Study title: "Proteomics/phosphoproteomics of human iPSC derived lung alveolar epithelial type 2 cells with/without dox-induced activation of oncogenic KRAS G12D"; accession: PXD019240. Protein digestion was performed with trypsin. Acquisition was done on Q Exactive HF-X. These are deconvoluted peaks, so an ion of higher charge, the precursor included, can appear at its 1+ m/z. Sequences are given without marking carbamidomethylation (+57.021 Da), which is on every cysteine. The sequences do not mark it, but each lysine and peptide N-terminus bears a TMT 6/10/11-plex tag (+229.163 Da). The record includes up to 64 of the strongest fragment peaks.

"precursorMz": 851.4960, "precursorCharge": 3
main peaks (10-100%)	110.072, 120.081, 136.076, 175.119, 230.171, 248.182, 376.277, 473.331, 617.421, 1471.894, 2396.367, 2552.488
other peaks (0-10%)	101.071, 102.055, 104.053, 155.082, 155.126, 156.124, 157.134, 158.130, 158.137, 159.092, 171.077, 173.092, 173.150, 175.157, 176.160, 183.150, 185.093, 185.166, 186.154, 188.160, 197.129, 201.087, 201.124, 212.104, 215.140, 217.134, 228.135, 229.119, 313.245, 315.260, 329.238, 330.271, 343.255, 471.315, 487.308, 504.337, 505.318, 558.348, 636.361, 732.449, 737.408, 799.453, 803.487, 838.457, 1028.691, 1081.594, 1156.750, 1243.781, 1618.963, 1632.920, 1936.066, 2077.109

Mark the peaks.
101.07	immonium Q
104.05	immonium M
120.08	immonium F
230.17	intact tag
315.26	a1
343.26	b1
376.28	y1
471.32	b2
487.31	y2-NH3
504.34	y2
558.35	b3
617.42	y3
732.45	y4
803.49	y5
1028.69	b5
1081.59	y7
1156.75	b6
1243.78	b7
1471.89	b9
1618.96	b10
1936.07	b13
2552.49	precursor

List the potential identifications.
IQSLKQSIDFMADLQK, 0.99

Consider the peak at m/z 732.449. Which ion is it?
m/z 732.449, ion y4, the last 4 residues (DLQK), charge 1+.